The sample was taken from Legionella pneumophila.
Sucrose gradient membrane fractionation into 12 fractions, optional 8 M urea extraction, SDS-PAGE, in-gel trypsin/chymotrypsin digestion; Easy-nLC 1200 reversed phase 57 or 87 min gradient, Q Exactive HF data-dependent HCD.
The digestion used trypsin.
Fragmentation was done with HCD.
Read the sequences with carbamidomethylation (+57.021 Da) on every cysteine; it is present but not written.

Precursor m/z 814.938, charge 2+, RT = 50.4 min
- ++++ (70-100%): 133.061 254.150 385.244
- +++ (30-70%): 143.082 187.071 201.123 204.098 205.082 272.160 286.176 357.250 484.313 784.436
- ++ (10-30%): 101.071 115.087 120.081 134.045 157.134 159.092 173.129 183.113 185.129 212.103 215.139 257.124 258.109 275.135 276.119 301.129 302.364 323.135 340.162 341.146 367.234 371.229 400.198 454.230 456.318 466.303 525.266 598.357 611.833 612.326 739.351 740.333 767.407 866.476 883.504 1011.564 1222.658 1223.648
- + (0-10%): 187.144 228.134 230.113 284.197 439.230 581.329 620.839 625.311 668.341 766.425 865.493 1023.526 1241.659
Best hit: VTALVNWVQQ(+0.98)TLAAN
Probability correct: 0.70
Could also be: VTALVNWVQQTLAAN with an M+1 precursor 0.10; VTALVNWVQQTLAAN(+0.98) 0.05; VTALVNWVQ(+0.98)QTLAAN 0.05
Species: Bos taurus
Ions assigned (top candidate):
101.071  imm(Q)
115.087  int(AA-CO)
133.061  y1
143.082  int(AA)
157.134  int(AL-CO)
159.092  imm(W)
173.129  a2
183.113  b2-H2O
185.129  int(AL)
187.071  y2-NH3
187.144  int(TL-CO)
201.123  b2
204.098  y2
215.139  int(TL)
228.134  int(VQ)
254.150  b3-H2O
257.124  y3-H2O
258.109  y3-NH3
272.160  b3
275.135  y3
284.197  int(ALV)
286.176  int(TAL)
301.129  int(NW)
357.250  a4
367.234  b4-H2O
385.244  b4
400.198  int(VNW)
456.318  a5
466.303  b5-H2O
484.313  b5
581.329  b6-NH3
598.357  b6
766.425  b7-H2O
767.407  b7-NH3
784.436  b7
865.493  b8-H2O
866.476  b8-NH3
883.504  b8
1011.564  b9
1223.648  b11-H2O
1241.659  b11